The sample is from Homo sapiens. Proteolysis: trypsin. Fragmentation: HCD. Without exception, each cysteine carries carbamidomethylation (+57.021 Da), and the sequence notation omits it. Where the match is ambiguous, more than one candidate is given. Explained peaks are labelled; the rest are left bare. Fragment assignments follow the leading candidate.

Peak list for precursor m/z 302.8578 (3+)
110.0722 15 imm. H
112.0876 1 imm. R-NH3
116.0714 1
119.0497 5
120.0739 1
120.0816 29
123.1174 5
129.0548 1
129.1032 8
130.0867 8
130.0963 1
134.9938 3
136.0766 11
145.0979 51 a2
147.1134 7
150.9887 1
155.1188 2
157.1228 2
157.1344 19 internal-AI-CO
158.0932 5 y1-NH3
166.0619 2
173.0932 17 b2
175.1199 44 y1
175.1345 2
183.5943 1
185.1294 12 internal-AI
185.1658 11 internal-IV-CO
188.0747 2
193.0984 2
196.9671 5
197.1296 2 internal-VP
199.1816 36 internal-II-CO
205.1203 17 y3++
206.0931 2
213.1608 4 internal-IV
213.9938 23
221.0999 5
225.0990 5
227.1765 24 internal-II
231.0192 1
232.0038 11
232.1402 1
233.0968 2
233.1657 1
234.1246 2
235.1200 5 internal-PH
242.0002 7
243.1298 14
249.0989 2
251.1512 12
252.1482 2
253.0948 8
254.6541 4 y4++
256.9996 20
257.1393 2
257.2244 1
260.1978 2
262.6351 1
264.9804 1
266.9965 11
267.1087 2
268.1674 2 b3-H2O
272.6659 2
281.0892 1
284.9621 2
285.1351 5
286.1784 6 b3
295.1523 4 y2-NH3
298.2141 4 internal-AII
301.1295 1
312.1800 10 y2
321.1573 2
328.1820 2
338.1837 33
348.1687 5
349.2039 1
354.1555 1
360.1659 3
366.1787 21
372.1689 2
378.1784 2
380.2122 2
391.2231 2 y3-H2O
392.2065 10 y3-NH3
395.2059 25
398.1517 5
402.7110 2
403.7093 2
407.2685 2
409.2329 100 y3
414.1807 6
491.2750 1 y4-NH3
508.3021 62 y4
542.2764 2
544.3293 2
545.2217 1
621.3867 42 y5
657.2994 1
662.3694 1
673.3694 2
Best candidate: TAIIVPHR (99%)
Calculated mass: 905.5447 Da | Error: +7.6 ppm | Intensity explained: 57% | Backbone bonds with an ion: 6 of 7 | From protein: Beta-1,4-galactosyltransferase 3 (B4GALT3, O60512) | Taxon: Homo sapiens